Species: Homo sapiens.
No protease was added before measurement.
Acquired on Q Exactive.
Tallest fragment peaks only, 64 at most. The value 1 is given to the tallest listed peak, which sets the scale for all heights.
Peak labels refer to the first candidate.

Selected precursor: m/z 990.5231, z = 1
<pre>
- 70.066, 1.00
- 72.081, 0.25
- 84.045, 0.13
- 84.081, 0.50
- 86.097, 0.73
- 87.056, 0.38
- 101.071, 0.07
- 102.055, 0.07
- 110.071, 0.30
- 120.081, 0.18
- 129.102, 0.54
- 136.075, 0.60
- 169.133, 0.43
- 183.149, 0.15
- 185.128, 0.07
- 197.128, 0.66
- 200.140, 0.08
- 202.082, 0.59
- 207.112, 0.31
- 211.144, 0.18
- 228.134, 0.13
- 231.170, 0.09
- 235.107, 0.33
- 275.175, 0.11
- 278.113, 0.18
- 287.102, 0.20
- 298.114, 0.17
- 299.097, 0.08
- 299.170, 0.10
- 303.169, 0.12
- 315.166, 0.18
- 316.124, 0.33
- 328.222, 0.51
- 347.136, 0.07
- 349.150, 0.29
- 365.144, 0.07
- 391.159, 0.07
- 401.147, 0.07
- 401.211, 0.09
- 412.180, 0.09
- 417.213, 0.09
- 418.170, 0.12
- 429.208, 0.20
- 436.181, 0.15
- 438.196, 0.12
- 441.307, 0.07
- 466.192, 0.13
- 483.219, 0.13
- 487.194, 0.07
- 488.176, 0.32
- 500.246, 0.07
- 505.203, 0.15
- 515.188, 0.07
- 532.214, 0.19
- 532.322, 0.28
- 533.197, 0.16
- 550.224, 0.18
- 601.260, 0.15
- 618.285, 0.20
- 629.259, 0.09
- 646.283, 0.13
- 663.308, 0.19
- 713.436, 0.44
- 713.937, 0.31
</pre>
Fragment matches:
immonium P	70.066
immonium V	72.081
immonium L/I	86.097
immonium N	87.056
immonium Y	136.075
a2	207.112
y2	231.170
b2	235.107
internal NSN-H2O	298.114
internal SNI	315.166
internal NSN	316.124
y3	328.222
internal YNS-H2O	347.136
b3	349.150
internal YNS	365.144
b4-H2O	418.170
internal NSNI	429.208
b4	436.181
y4	441.307
b5-H2O	532.214
b5-NH3	533.197
b5	550.224
b6-NH3	646.283
b6	663.308
Assignment: AYNSNIPVI, probability 0.99
Molecular formula: C45H71N11O14
Error: -2.4 ppm
Share of listed intensity explained: 46%
Source protein: Oxidative stress-induced growth inhibitor 2 (OSGIN2, Q9Y236)
Location: 320-328
Taxon: Homo sapiens
Observed mass: 989.516 Da
Order not fixed by the main ion series: A1-Y2, V8-I9